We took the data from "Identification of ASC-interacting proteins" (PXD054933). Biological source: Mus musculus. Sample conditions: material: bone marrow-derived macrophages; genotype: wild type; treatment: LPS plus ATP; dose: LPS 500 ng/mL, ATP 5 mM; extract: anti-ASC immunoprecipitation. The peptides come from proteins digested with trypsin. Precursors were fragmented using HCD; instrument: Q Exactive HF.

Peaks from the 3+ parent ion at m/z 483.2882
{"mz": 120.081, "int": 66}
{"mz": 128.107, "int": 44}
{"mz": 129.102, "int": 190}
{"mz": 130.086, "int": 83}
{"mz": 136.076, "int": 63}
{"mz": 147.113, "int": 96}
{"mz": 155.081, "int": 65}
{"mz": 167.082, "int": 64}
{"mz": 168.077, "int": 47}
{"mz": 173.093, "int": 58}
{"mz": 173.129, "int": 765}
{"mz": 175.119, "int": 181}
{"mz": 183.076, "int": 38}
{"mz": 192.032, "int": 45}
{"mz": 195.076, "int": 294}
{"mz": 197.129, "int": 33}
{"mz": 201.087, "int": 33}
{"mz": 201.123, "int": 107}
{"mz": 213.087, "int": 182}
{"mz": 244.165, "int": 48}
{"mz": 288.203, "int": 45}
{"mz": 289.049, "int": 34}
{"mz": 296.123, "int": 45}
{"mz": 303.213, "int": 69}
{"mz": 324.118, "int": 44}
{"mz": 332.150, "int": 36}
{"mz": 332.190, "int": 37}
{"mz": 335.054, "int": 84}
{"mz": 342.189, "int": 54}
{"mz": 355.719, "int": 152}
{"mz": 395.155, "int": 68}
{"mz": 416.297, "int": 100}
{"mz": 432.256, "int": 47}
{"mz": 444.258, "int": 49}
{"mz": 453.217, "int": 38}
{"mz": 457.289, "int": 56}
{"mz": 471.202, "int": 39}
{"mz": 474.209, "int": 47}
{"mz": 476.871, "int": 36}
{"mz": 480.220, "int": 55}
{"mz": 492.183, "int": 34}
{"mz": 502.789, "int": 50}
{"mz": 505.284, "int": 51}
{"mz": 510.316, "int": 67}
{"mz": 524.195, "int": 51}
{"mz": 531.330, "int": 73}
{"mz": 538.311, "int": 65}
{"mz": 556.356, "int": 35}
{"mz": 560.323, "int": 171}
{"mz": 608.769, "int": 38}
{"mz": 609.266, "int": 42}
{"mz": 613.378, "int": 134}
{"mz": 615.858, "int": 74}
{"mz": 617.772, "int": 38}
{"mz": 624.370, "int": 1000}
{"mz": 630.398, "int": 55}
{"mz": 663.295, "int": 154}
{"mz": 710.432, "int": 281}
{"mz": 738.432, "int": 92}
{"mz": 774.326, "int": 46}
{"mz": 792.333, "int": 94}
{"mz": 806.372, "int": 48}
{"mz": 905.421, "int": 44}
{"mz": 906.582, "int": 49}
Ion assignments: 129.102 is y1-H2O; 130.086 is y1-NH3; 147.113 is y1; 155.081 is int(PG); 173.129 is a2; 197.129 is int(PV); 201.123 is b2; 244.165 is y2; 342.189 is int(GQR); 355.719 is y7²⁺; 457.289 is y4; 556.356 is y5; 613.378 is y6; 615.858 is y12-NH3²⁺; 624.370 is y12²⁺; 710.432 is y7; 738.432 is b7
Interpretation: SIGQRPVPGVGRPK - 0.99
Chemical formula: C63H110N22O17
Calculated mass: 1446.8419 Da
Error: +0.6 ppm
Explained intensity: 51%
Backbone bonds with an ion: 7 of 13
Stretches of unproven order: S1-I2, G3-V7, G11-R12